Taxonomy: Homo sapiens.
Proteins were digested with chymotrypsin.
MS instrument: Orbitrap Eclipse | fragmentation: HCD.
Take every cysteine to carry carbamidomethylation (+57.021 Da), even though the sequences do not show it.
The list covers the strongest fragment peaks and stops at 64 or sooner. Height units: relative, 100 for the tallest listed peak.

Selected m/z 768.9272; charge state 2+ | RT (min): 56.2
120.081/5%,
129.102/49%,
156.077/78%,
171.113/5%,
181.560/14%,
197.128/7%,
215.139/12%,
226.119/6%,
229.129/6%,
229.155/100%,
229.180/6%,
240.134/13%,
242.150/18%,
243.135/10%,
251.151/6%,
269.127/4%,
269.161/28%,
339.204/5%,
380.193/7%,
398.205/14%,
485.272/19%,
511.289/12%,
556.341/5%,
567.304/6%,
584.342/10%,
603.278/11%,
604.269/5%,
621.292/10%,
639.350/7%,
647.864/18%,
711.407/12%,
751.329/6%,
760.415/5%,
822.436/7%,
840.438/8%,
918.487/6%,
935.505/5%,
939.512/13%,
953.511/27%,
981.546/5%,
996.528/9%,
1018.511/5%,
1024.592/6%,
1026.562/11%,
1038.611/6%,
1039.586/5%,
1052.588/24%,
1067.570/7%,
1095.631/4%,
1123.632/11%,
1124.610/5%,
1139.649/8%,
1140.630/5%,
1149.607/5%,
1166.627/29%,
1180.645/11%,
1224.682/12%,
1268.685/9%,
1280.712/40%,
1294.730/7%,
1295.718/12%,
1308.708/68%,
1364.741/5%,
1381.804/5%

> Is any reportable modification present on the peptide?
No.

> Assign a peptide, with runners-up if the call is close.
AAVAGENARVIAGQPL
Certainty: very high, 99%
Could also be: none

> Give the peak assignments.
y2 at 229.155 | b3 at 242.150 | y3-18 at 339.204 | y5 at 485.272 | y10-17^2 at 511.289 | y13-18^2 at 639.350 | prec-17^2 at 760.415 | b9-18 at 822.436 | b9 at 840.438 | b10 at 939.512 | a11 at 1024.592 | y10 at 1038.611 | b11 at 1052.588 | a12 at 1095.631 | b12 at 1123.632 | b13 at 1180.645 | y12 at 1224.682 | a14 at 1280.712 | y13 at 1295.718 | b14 at 1308.708
Further peaks fit a co-eluting peptide: LEKNVNQSLLELH [z=2] - y1 at 156.077 | b2 at 243.135 | y2 at 269.161 | y3 at 398.205 | b5 at 584.342 | y6 at 711.407 | y8 at 953.511 | b9 at 1026.562 | b10 at 1139.649 | y10 at 1166.627 | b11 at 1268.685